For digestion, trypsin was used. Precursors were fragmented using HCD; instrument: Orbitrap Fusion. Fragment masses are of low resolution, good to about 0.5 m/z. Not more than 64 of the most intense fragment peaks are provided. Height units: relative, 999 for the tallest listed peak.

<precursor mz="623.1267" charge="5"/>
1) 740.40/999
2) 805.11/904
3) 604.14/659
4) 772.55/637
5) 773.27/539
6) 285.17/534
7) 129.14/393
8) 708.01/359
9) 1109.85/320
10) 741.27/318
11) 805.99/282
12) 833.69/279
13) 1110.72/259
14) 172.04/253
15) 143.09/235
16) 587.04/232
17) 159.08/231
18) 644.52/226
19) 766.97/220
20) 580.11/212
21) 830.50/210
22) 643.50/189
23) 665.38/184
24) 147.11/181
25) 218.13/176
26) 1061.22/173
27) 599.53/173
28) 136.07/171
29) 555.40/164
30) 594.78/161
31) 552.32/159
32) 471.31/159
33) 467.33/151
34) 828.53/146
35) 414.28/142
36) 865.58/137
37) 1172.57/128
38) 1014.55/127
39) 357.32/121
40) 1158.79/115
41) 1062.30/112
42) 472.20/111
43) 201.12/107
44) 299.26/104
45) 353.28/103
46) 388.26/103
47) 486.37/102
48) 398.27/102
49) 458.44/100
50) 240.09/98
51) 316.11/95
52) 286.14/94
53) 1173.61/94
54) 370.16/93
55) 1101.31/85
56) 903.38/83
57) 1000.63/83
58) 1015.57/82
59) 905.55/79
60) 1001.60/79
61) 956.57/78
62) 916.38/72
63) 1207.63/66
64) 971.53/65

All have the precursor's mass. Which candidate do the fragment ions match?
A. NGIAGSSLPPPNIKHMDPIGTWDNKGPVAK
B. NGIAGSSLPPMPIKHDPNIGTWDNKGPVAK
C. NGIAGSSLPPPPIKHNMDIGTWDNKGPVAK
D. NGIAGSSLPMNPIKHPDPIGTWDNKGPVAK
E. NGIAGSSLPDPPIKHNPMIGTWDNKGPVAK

C, sequence NGIAGSSLPPPPIKHNMDIGTWDNKGPVAK.

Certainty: 99%
Matched peaks: 740.40 (y20(3+)) | 805.11 (y22(3+)) | 772.55 (y21(3+)) | 285.17 (b3) | 129.14 (y1-H2O) | 708.01 (y19(3+)) | 1109.85 (y20(2+)) | 172.04 (b2) | 587.04 (y11(2+)) | 159.08 (Imm-W) | 643.50 (y12(2+)) | 665.38 (b14(2+)) | 147.11 (y1) | 218.13 (y2) | 1061.22 (y19(2+)) | 471.31 (y5) | 828.53 (y8) | 414.28 (y4) | 1172.57 (y11) | 1014.55 (y9) | 357.32 (y7(2+)) | 201.12 (y2-NH3) | 1173.61 (y11 isotope) | 1015.57 (y9 isotope)